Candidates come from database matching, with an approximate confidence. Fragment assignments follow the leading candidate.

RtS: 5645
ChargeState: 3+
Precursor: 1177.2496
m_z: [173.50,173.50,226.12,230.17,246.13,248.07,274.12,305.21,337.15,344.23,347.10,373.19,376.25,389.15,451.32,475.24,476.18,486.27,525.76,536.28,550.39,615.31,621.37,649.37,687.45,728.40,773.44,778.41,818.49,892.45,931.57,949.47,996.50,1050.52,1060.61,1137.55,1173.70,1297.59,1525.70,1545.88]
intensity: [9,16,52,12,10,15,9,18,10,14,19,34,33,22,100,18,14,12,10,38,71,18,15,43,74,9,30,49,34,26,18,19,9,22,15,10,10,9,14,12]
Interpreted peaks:
| m/z | ion |
|---|---|
| 451.32 | y1 |
| 550.39 | y2 |
| 687.45 | y3 |
| 344.23 | y3++ |
| 818.49 | y4 |
| 931.57 | y5 |
| 1060.61 | y6 |
| 1173.70 | y7 |
| 1545.88 | y10 |
| 773.44 | y10++ |
| 376.25 | b1 |
| 536.28 | b2 |
| 649.37 | b3 |
| 778.41 | b4 |
| 892.45 | b5 |
| 949.47 | b6 |
| 1050.52 | b7 |
| 1137.55 | b8 |
| 1297.59 | b9 |
| 1525.70 | b11 |
| 621.37 | a3 |
| 226.12 | internal PQ |
| 246.13 | internal C[+57.0215]I-CO |
| 248.07 | internal SC[+57.0215] |
| 274.12 | internal C[+57.0215]I |
| 347.10 | internal C[+57.0215]GE |
| 373.19 | internal PQF |
| 389.15 | internal C[+57.0215]ID |
| 476.18 | internal SC[+57.0215]ID |
| 486.27 | internal PQFL |
| 615.31 | internal PQFLE |
| 728.40 | internal PQFLEL |
| 305.21 | tag ion |
Top candidate: [+304.2071]-AC[+57.0215]IENGTSC[+57.0215]IDIC[+57.0215]GEPQFLELMHVK[+304.2071]
Certainty: 99%
Next best: none
PTMs: a TMTpro tag on the N-terminus, carbamidomethylation on C2, carbamidomethylation on C9, carbamidomethylation on C13 and a TMTpro tag on K25
Elemental formula: C139[13C]14H247N35[15N]4O47S4
Error: -2.9 ppm
Bonds covered: 18 of 24
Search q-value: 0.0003
From protein: Saccharopine dehydrogenase-like oxidoreductase (Sccpdh, Q6AY30)
Residues the ladder does not order: I10-D11, I12-E15, P16-F18

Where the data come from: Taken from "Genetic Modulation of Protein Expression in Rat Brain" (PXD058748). The material is from Rattus norvegicus. The sample: material: whole brain. Proteins were digested with trypsin. Instrument and fragmentation method: Orbitrap Fusion, HCD.